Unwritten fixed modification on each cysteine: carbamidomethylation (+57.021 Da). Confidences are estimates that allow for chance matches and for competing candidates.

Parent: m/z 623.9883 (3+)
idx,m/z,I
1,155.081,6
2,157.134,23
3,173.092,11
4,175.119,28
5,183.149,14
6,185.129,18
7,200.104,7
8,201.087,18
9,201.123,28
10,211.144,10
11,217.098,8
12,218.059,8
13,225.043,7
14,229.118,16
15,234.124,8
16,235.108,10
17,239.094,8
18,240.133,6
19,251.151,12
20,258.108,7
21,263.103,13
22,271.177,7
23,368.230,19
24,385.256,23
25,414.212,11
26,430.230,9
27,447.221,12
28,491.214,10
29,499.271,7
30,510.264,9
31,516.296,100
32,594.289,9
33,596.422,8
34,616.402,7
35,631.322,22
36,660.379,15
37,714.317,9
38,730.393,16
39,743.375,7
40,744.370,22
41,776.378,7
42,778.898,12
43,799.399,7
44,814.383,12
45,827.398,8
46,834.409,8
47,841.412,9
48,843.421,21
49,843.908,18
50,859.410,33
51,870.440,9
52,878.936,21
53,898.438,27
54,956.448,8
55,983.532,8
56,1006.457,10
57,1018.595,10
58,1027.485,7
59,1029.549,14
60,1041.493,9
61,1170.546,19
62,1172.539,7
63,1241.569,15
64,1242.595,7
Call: IAEAGRNEGIEVDMPLR 0.99
PTMs: none
Monoisotopic mass: 1868.9414 Da
Matched intensity: 57%
Cleavages seen: 11 of 16
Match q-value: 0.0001
Source protein: FACT complex subunit (MMYC01_203260, A0A175W684)
Position in protein: 801-817
Organism: Madurella mycetomatis
Observed mass: 1868.943 Da
Residues whose order the peaks leave open: G5-E8, I10-E11, P15-L16
Explained peaks:
m/z 175.119: y(1)
m/z 385.256: y(3)
m/z 516.296: y(4)
m/z 631.322: y(5)
m/z 730.393: y(6)
m/z 1029.549: y(9)
m/z 743.375: y(13)^2
m/z 778.898: y(14)^2
m/z 843.421: y(15)^2
m/z 878.936: y(16)^2
m/z 185.129: b(2)
m/z 841.412: b(8)
m/z 898.438: b(9)
m/z 271.177: y(2)-NH3
m/z 368.230: y(3)-NH3
m/z 499.271: y(4)-NH3
m/z 834.409: y(15)-H2O^2
m/z 157.134: a(2)
m/z 870.440: a(9)
m/z 173.092: internal AE-CO
m/z 183.149: internal PL-CO
m/z 201.087: internal AE
m/z 201.123: internal EV-CO
m/z 211.144: internal PL
m/z 229.118: internal EV
m/z 258.108: internal EAG
m/z 414.212: internal EAGR

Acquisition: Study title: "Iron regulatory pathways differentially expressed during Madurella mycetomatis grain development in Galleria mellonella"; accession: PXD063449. Biological source: Madurella mycetomatis. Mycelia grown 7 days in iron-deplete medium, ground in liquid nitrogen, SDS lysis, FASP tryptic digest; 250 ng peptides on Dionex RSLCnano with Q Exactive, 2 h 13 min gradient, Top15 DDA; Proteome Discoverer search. Experimental condition: strain: MM55; material: mycelia; treatment: iron limitation; time: 7 days; medium: iron-deplete yeast nitrogen base with glucose and glutamine, pH 6.5; extract: SDS lysate, FASP tryptic digest. The protease used was trypsin. The instrument in this experiment was Q Exactive; ions were fragmented by HCD.